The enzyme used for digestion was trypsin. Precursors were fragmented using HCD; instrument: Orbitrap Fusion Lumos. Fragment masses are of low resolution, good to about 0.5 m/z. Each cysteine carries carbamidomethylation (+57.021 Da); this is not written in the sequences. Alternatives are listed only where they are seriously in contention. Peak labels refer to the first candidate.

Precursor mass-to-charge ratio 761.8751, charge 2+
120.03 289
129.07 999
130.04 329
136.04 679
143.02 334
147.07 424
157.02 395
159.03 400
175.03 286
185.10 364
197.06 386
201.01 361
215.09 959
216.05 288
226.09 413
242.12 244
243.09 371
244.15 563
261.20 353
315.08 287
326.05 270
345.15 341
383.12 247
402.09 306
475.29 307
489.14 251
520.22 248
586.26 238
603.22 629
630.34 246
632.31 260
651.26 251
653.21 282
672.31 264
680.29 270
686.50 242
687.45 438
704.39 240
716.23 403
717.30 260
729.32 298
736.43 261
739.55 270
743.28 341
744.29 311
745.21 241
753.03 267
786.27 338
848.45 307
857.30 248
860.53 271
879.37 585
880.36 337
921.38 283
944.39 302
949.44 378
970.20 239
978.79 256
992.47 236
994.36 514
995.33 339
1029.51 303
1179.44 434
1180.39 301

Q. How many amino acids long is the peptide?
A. The peptide is 13 residues long.

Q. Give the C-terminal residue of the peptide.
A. Lysine, symbol K.

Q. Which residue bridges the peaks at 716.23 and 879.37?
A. The interval measures 163.14 and matches tyrosine (Y), residue mass 163.06.

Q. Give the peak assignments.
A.
* 147.07 = y1
* 261.20 = y2
* 489.14 = y4
* 603.22 = y5
* 716.23 = y6
* 879.37 = y7
* 994.36 = y8
* 1179.44 = y10
* 243.09 = b2
* 129.07 = y1-H2O
* 586.26 = y5-NH3
* 326.05 = b3-H2O
* 383.12 = b4-H2O
* 215.09 = a2
* 753.03 = p-H2O^2+
* 136.04 = immonium Y
* 880.36 = y7 13C
* 995.33 = y8 13C
* 1180.39 = y10 13C

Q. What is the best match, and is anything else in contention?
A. EITGQDYINEVNK [0.99]

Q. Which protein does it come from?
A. Phosducin domain-containing protein (A0A913X168), residues 97 to 109.

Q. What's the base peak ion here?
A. Identity of m/z 129.07: y1-H2O - the last residue (K), charge 1+ after loss of water.